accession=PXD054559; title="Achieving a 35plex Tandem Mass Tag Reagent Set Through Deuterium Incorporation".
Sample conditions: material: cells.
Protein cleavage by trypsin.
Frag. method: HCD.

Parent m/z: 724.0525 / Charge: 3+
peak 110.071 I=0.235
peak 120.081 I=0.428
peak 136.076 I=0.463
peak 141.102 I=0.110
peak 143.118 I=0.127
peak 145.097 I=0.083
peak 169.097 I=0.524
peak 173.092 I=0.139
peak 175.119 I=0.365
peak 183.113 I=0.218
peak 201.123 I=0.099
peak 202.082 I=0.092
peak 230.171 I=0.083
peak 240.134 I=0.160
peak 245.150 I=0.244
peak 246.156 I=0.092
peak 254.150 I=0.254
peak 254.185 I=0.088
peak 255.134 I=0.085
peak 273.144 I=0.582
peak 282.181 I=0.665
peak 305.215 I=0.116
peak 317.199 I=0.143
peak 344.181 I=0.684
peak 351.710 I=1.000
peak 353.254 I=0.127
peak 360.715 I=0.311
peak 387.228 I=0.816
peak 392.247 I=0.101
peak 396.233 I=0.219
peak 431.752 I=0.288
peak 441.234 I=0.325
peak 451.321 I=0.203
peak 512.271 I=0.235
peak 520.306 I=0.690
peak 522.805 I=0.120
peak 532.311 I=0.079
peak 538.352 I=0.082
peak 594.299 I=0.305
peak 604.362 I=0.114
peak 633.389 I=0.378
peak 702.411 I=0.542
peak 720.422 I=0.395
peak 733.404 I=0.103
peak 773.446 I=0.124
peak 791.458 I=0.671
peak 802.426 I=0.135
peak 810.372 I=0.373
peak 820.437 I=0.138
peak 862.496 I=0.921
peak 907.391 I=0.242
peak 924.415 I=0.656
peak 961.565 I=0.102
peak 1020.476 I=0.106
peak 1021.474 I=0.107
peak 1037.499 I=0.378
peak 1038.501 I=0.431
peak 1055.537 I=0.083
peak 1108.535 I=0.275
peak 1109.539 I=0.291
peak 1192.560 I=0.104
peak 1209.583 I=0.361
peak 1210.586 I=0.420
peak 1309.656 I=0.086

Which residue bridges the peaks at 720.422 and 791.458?
It works out to 71.036, which fits alanine (A) (residue mass 71.037).

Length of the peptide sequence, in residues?
Its length is 18 residues.

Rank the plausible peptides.
[+304.2071]-SQLSAAVTALNSESNFAR, 99%

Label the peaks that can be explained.
120.081 → immonium F
145.097 → int TA-CO
173.092 → int TA
175.119 → y1
183.113 → int LS-H2O
201.123 → int LS
202.082 → int NS
246.156 → y2
305.215 → cleaved tag
392.247 → b1
520.306 → b2
594.299 → y5
633.389 → b3
702.411 → b4-H2O
720.422 → b4
773.446 → b5-H2O
791.458 → b5
810.372 → y7
862.496 → b6
907.391 → y8-NH3
924.415 → y8
961.565 → b7
1020.476 → y9-NH3
1021.474 → y9-NH3 isotope
1037.499 → y9
1038.501 → y9 isotope
1108.535 → y10
1109.539 → y10 isotope
1192.560 → y11-NH3
1209.583 → y11
1210.586 → y11 isotope